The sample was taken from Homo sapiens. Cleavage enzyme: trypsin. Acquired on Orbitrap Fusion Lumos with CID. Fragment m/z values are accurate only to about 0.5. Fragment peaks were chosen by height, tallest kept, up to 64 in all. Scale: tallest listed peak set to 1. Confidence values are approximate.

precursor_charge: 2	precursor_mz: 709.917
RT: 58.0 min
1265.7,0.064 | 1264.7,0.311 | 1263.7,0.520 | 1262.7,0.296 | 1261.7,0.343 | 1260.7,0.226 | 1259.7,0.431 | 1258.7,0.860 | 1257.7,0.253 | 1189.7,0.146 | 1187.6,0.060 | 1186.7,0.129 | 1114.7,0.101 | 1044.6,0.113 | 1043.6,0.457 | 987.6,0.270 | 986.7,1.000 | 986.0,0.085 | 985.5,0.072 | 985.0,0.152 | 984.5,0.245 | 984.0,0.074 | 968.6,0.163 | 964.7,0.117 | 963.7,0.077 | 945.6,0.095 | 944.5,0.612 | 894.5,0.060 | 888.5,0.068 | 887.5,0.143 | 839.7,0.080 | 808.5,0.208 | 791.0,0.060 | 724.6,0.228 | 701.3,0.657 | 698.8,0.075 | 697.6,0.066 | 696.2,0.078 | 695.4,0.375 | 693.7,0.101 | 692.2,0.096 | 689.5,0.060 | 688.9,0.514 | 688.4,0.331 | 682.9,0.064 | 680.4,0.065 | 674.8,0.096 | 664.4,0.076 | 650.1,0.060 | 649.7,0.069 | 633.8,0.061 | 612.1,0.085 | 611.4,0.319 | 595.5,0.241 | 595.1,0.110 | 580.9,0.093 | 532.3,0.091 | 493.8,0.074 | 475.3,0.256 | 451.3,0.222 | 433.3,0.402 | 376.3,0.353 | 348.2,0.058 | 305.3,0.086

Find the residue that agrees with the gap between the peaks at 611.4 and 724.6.
Delta = 113.2; match: leucine or isoleucine (L/I) (residue mass 113.1).

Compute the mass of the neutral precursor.
From (m/z − 1.00728) × 2 we get 1417.819 Da.

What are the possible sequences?
[TMTpro]-AVGYIC[Carbamidomethyl]K[TMTpro] [99%]

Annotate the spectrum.
a(1) (348.2), b(1) (376.3), y(1)-18 (433.3), y(1) (451.3), b(2) (475.3), b(3) (532.3), y(2) (611.4), b(4) (695.4), parent-18^2 (701.3), y(3) (724.6), b(5) (808.5), y(4) (887.5), y(4) M+1 (888.5), y(5) (944.5), y(5) M+1 (945.6), b(6) (968.6), y(6) (1043.6), y(6) M+1 (1044.6)

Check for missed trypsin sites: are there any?
None.